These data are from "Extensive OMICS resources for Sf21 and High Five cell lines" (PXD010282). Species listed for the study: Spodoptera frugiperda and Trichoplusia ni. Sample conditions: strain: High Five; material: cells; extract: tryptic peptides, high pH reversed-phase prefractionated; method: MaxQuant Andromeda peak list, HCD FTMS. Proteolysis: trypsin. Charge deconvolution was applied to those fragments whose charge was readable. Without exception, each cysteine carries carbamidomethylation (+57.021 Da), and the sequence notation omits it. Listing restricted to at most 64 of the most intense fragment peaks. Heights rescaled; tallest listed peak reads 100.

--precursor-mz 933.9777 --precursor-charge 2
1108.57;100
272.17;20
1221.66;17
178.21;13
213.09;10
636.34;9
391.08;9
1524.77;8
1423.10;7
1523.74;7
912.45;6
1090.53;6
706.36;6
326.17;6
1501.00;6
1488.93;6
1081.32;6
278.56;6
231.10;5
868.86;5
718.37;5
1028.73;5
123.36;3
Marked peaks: 213.09: b2-H2O | 231.10: b2 | 326.17: b3-H2O | 636.34: y5 | 912.45: y7 | 1108.57: y9 | 1221.66: y10
Proposed peptide: ETLSSQLPVFENFLDK (prob. 90%)
Formula: C85H131N19O28
Error: -0.1 ppm
Share of listed intensity explained: 57%
Cleavages seen: 5 of 15
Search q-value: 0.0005